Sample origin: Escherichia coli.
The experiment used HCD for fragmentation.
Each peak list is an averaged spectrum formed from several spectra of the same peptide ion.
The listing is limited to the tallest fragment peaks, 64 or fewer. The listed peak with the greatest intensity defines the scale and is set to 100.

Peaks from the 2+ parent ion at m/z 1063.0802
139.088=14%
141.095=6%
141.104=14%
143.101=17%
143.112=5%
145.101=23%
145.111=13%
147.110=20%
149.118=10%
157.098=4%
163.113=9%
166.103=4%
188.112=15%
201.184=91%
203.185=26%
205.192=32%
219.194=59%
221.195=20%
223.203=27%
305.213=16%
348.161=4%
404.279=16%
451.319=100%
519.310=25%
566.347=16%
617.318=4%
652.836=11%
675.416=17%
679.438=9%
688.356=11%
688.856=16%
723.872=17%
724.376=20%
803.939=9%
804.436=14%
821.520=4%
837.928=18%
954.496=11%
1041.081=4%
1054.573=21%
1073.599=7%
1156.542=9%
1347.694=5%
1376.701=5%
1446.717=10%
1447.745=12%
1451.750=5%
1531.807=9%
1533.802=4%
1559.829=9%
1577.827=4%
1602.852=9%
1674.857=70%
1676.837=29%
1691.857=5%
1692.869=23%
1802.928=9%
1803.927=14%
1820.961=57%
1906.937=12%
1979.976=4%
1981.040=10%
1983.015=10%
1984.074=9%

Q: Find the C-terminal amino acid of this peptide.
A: Lysine, symbol K.

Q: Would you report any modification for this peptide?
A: Yes, specifically an iTRAQ 8-plex tag on the N-terminus, carbamidomethylation on C8 and an iTRAQ 8-plex tag on K14.

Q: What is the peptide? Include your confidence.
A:
1. [+304.2054]-VDRPTAEC[+57.0215]AAALDK[+304.2054] [secure]

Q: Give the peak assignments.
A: whole tag = 305.213, b_1 = 404.279, y_1 = 451.319, b_2 = 519.310, y_2 = 566.347, b_8(2+) = 617.318, b_9(2+) = 652.836, b_3 = 675.416, y_3 = 679.438, b_10(2+) = 688.356, b_10(2+) M+1 = 688.856, b_11(2+) = 723.872, b_11(2+) M+1 = 724.376, y_12(2+) = 803.939, y_12(2+) M+1 = 804.436, y_5 = 821.520, b_13(2+) = 837.928, precursor-NH3(2+) = 1054.573, b_7 = 1073.599, b_11 = 1446.717, b_12 = 1559.829, b_13 = 1674.857

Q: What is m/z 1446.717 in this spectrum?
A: m/z 1446.717, ion b_11, the first 11 residues (VDRPTAECAAA), charge 1+.

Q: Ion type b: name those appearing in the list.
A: b1, b2, b3, b7, b8, b9, b10, b11, b12 and b13.